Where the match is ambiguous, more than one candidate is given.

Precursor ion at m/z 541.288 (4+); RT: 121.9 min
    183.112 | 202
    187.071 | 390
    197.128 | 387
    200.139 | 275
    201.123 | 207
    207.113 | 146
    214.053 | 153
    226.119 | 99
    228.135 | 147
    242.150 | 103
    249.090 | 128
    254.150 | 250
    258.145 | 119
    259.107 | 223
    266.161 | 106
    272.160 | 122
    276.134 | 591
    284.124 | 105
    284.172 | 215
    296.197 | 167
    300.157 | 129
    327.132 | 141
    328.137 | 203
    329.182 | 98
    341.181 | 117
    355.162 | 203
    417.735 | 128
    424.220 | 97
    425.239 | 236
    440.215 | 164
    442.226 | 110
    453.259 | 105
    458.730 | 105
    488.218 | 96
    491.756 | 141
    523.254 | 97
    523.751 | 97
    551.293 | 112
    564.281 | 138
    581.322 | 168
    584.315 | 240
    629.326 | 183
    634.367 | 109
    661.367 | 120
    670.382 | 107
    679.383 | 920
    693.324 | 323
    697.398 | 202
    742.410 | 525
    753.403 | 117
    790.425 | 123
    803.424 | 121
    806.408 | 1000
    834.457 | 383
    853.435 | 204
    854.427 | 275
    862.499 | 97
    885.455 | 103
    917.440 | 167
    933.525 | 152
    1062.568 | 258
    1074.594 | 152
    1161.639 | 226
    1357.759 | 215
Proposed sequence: DAISAVTM[Oxidation]PVVEVHLSNVHK [99%]
Calculated mass: 2161.1201 Da; Bond coverage: 11 of 19; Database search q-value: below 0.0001; From protein: 3-dehydroquinate dehydratase (aroQ, Q8KD64); Location: 90-109; Species: Chlorobaculum tepidum; Measured neutral mass: 2161.123 Da
Ions assigned:
* 679.38 = y12++
* 187.07 = b2
* 834.46 = y7
* 1062.57 = y9
* 584.32 = y5
* 425.24 = int. PVVE
* 1161.64 = y10
* 1357.76 = y12
* 284.17 = y2
* 697.40 = y6
* 581.32 = y10++
* 296.20 = int. PVV
* 440.22 = b5-H2O
* 933.53 = y8
* 300.16 = b3
* 417.74 = y7++
* 272.16 = a3
* 803.42 = y14++
* 661.37 = int. PVVEVH
* 258.15 = int. SAV
* 670.38 = y12-H2O++
* 266.16 = y2-H2O
* 453.26 = y12+++

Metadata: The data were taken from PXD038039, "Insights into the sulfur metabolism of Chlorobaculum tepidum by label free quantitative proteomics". The material is from Chlorobaculum tepidum TLS. Sample conditions: material: whole cell lysate; time: 20 hours post incubation. The protein sample was treated with trypsin for digestion. Peptide fragmentation: HCD.